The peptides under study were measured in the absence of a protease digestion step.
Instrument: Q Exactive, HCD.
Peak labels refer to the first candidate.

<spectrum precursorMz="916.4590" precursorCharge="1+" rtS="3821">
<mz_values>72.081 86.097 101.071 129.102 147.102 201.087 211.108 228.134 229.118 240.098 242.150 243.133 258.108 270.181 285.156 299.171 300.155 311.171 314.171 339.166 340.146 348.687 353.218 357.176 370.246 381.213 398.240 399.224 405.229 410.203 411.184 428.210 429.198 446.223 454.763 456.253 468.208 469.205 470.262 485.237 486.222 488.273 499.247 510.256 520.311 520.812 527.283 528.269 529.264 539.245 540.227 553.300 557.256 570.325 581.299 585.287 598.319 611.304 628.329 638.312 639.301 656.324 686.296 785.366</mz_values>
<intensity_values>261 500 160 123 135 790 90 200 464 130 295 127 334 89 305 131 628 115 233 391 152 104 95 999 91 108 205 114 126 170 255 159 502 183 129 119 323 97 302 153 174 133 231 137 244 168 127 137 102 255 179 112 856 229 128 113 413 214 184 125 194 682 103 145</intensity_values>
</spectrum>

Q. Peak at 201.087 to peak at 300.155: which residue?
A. Difference 99.068, in line with valine (V) (residue mass 99.068).

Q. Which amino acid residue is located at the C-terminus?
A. L/I, that is, leucine or isoleucine.

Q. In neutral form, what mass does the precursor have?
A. 915.452 Da, i.e. (m/z − 1.00728) × 1.

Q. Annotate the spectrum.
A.
- V immonium, 72.081
- L/I immonium, 86.097
- Q immonium, 101.071
- b2, 201.087
- y2-H2O, 243.133
- b3, 300.155
- int. VEQ-H2O, 339.166
- int. VEQ, 357.176
- b4-H2O, 411.184
- b4, 429.198
- y4-H2O, 470.262
- int. EVEQ, 486.222
- y4, 488.273
- a5, 529.264
- b5-H2O, 539.245
- b5-NH3, 540.227
- b5, 557.256
- a6, 628.329
- b6-H2O, 638.312
- b6-NH3, 639.301
- b6, 656.324
- b7, 785.366

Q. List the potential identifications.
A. AEVEQVEL [almost certain, 99%]

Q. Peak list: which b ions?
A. b2, b3, b4, b5, b6 and b7.